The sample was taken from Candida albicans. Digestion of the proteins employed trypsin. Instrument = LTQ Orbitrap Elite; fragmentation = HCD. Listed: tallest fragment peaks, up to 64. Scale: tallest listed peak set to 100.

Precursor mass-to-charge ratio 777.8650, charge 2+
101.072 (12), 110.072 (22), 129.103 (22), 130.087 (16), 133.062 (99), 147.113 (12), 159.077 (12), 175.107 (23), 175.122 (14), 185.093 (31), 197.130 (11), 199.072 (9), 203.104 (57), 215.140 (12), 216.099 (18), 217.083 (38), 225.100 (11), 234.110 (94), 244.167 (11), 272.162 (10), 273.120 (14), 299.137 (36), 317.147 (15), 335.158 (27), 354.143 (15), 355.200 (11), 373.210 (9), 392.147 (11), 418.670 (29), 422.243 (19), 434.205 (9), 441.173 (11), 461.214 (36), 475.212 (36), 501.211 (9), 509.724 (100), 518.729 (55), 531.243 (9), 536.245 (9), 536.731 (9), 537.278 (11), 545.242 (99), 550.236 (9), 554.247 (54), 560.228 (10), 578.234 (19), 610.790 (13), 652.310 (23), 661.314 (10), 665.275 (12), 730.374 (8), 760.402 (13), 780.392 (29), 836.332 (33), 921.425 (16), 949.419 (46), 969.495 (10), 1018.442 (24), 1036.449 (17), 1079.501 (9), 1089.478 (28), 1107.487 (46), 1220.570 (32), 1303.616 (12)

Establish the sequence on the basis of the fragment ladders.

Precursor (2+) at m/z 777.8650: neutral mass 1553.715 Da.

The y series is read from the C-terminus and starts from water plus a proton (19.018):
y1 133.062: +114.044 = N
y2 234.110: +101.048 = T
y3 335.158: +101.048 = T
The gap from the last y ion to the whole peptide (MH+) is 1219.56, which corresponds to a stretch of undetermined residues

b ions in order from the N-terminus, measured from a proton (1.007):
b2 217.083: +216.076 = a gap that could be D + T, or E + S
b3 354.143: +137.060 = H
b4 441.173: +87.030 = S
b5 578.234: +137.061 = H
b 836.332: +258.098 = a gap consistent with E + E
b 949.419: +113.087 = L/I
b 1036.449: +87.030 = S
b 1107.487: +71.038 = A
b 1220.570: +113.083 = L/I
Going from the last b ion to the whole peptide (MH+ minus water): 316.14 = a gap that could be C(+57.02) + R

Putting the steps together: {216.076}HSH{258.098}LSALTTN. This is not a full sequence. Mass does not tell L from I, so L stands for either.

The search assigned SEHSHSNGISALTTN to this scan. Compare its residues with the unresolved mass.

The gap of 216.076 is SE, calculated 216.075.
The gap of 258.098 is SNG, calculated 258.096.
Its calculated mass is 1553.707 Da, and the precursor gives 1553.715.

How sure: confident, 99%
Assignments: Imm-H at 110.072, y1 at 133.062, internal SA at 159.077, internal TT-CO at 175.107, internal TT-H2O at 185.093, internal LT-H2O at 197.130, b2-H2O at 199.072, internal TT at 203.104, internal LT at 215.140, y2-H2O at 216.099, b2 at 217.083, internal HS at 225.100, y2 at 234.110, internal ISA at 272.162, y3-H2O at 317.147, y3 at 335.158, b3 at 354.143, internal SALT at 373.210, b8(2+) at 418.670, b4 at 441.173, b9(2+) at 475.212, b10-H2O(2+) at 509.724, b10(2+) at 518.729, b11-H2O(2+) at 545.242, a5 at 550.236, b11(2+) at 554.247, b5-H2O at 560.228, b5 at 578.234, b12(2+) at 610.790, b13-H2O(2+) at 652.310, b13(2+) at 661.314, b8 at 836.332, a9 at 921.425, b9 at 949.419, b10-H2O at 1018.442, b10 at 1036.449, b11-H2O at 1089.478, b11 at 1107.487, b12 at 1220.570, b13-H2O at 1303.616